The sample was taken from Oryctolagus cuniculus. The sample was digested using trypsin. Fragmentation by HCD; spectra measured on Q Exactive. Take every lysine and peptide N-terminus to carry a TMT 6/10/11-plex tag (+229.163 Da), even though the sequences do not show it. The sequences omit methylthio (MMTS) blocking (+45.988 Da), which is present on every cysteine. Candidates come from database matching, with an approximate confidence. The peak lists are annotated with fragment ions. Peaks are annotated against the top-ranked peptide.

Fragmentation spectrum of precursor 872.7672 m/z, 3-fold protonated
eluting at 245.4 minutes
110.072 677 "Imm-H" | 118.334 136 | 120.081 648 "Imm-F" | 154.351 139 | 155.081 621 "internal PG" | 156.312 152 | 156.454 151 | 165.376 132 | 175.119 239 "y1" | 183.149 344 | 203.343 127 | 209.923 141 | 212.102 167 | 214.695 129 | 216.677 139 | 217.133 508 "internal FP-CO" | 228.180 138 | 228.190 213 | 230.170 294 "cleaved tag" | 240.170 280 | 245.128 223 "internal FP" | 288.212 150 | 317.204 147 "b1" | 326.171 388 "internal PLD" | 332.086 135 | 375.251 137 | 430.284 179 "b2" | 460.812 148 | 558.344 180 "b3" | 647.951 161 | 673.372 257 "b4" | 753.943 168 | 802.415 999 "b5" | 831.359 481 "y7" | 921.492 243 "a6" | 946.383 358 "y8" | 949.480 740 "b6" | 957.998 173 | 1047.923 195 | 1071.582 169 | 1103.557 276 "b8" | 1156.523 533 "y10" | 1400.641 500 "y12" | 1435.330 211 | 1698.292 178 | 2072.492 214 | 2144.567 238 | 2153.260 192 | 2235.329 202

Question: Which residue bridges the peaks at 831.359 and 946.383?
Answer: The interval measures 115.024 and matches aspartate (D), residue mass 115.027.

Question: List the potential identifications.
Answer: SLQDEFPGIPFPLDAAVECHR
Conf.: confident